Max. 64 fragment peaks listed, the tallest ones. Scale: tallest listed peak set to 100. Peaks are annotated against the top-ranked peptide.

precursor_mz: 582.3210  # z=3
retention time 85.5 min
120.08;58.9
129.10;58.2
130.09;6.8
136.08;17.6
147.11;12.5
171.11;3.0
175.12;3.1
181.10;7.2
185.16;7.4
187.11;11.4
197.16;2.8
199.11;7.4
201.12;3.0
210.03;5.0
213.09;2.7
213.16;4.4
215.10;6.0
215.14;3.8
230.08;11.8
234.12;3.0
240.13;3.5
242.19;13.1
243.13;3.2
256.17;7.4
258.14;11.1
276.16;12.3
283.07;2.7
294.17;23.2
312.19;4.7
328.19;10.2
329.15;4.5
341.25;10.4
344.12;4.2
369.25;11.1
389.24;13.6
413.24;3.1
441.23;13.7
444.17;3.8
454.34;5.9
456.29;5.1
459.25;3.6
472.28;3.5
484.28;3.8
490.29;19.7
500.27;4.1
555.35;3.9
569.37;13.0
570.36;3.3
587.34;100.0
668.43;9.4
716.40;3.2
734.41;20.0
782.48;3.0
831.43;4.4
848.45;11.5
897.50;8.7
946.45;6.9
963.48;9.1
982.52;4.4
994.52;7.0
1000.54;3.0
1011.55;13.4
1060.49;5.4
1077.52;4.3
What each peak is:
  587.34 y5
  120.08 imm(F)
  129.10 y1-18
  294.17 y5^2+
  734.41 y6
  490.29 y4
  441.23 int(PTLE)
  389.24 y3
  1011.55 b9
  242.19 b2
  569.37 b5
  147.11 y1
  276.16 y2
  230.08 int(ND)
  848.45 y7
  187.11 int(DV-28)
  258.14 y2-18
  341.25 b3
  328.19 int(VLD)
  668.43 b6
  963.48 y8
  897.50 b8
  199.11 int(PT)
  185.16 int(VL-28)
  181.10 int(PT-18)
  994.52 b9-17
  946.45 y8-17
  130.09 y1-17
  215.10 int(DV)
  454.34 b4
  1060.49 y9-17
  456.29 int(KVLD)
  312.19 int(PTL)
  329.15 int(DVN)
  213.16 int(VL)
  831.43 y7-17
  1077.52 y9
  344.12 int(NDN)
  215.14 int(TL)
  444.17 int(DVND)
  472.28 y4-18
  716.40 y6-18
  243.13 int(LE)
  782.48 b7
  171.11 int(PT-28)
Peptide call: IKVLDVNDNFPTLEK
Estimated confidence: secure, 99%
Modified residues: none
Chemical formula: C79H129N19O25
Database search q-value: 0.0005
Protein: Desmoglein-4 (DSG4, Q86SJ6)
Protein's organism: Homo sapiens

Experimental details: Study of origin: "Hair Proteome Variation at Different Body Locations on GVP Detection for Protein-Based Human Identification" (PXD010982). Taxon: Homo sapiens. The sample: material: hair. Digest: trypsin. Acquired on Q Exactive with HCD.